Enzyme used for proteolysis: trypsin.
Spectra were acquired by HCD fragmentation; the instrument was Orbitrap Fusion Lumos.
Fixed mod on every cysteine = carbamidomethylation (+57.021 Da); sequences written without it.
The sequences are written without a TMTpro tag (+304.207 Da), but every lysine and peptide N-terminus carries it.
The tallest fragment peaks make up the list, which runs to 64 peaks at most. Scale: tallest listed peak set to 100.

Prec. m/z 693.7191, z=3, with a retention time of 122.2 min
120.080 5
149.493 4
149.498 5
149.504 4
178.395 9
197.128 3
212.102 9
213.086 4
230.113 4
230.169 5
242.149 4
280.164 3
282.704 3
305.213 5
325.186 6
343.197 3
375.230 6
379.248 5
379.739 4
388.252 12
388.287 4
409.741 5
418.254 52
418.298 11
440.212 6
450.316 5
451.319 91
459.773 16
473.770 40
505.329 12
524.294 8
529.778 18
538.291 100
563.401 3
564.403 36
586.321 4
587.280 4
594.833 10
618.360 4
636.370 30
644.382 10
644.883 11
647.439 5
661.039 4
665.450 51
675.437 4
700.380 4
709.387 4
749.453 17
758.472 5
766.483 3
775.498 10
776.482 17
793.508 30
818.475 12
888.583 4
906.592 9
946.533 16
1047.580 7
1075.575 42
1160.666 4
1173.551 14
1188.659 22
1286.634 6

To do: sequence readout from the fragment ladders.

The precursor is at m/z 693.7191, its charge is 3+, and its neutral mass is 2078.135 Da.

y ions, from the C-terminus, starting at water plus a proton (19.018):
y1 451.319: +432.301 = K(+304.21)
y2 564.403: +113.084 = L/I
y3 665.450: +101.047 = T
y4 793.508: +128.058 = Q
y5 906.592: +113.084 = L/I
What remains between the final y ion and the whole peptide (MH+)? 1172.55 = an unassigned stretch

The b ladder begins at 1.007 (a proton) and is read from the N-terminus:
b1 418.298: +417.291 = L/I with the terminal +304.21
b2 505.329: +87.031 = S
b3 636.370: +131.041 = M
b4 749.453: +113.083 = L/I
b 1173.551: +424.098 = an unassigned stretch
b 1286.634: +113.083 = L/I

So far the sequence reads LSML<gap 424.098>LQTLK, with masses in place of the unread parts. L is written for L/I.

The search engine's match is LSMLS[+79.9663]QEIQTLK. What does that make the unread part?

S[+79.9663]QE weighs 424.100, for the gap of 424.098.
The peptide's calculated mass is 2078.134 Da.

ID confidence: confident
Peaks accounted for:
| m/z | ion |
|---|---|
| 451.319 | y1 +K |
| 564.403 | y2 +L |
| 282.704 | y2 2+ |
| 665.450 | y3 +T |
| 793.508 | y4 +Q |
| 906.592 | y5 +I |
| 418.298 | b1 +L |
| 505.329 | b2 +S |
| 636.370 | b3 +M |
| 749.453 | b4 +L |
| 1173.551 | b7 +S[+79.9663]QE |
| 1286.634 | b8 +I |
| 647.439 | y3-H2O |
| 775.498 | y4-H2O |
| 776.482 | y4-NH3 |
| 388.252 | y4-H2O 2+ |
| 888.583 | y5-H2O |
| 618.360 | b3-H2O |
| 818.475 | b5-H3PO4 |
| 946.533 | b6-H3PO4 |
| 1075.575 | b7-H3PO4 |
| 1188.659 | b8-H3PO4 |
| 212.102 | QT-H2O internal |
| 230.113 | QT internal |
| 242.149 | IQ internal |
| 325.186 | IQT-H2O internal |
| 343.197 | IQT internal |
| 305.213 | intact tag |